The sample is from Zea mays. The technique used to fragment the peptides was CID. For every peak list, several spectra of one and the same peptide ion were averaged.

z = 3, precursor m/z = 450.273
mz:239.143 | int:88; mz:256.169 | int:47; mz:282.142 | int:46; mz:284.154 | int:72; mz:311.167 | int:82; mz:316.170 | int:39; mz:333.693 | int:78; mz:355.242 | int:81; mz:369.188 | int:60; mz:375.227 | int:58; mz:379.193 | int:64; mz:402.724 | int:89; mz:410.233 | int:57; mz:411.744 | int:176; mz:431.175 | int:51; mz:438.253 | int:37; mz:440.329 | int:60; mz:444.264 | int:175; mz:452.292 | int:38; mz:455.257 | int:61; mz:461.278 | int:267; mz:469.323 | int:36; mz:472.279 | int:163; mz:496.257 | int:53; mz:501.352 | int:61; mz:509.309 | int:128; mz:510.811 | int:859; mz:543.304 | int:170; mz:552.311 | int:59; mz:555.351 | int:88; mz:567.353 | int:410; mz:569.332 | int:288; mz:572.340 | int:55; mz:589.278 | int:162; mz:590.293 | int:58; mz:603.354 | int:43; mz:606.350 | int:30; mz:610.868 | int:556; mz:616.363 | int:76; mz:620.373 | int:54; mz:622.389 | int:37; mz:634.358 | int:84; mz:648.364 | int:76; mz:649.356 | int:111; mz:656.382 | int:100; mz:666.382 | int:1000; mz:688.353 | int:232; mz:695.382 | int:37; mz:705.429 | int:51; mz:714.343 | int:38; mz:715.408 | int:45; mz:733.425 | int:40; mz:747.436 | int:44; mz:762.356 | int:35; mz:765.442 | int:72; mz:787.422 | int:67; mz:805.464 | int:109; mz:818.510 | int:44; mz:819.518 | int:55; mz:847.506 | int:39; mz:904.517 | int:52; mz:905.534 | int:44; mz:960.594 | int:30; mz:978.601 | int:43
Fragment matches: y3+ (375.227) | y4+ (472.279) | y5+ (569.332) | y6+ (666.382) | y6++ (333.693) | y7++ (411.744) | y8++ (461.278) | y9++ (510.811) | y10++ (567.353) | y11++ (610.868) | y4-NH3+ (455.257) | y5-NH3+ (552.311) | y6-NH3+ (649.356) | y8-NH3+ (904.517) | b3-H2O+ (311.167) | b4-H2O+ (410.233) | prec-H2O+++ (444.264) | VR internal (256.169) | PPS internal (282.142) | VVR internal (355.242) | PPPS internal (379.193) | VVRP internal (452.292) | y8-NH3+ iso1 (905.534)
Plausible peptides: {"QSIVVRPPPSLR": 0.99}
Monoisotopic mass: 1347.7987 Da
Explained intensity: 63%
From protein: Large ribosomal subunit protein uL29c (RPL29, Q9SWI6)
Protein positions: 145-156
Taxon: Zea mays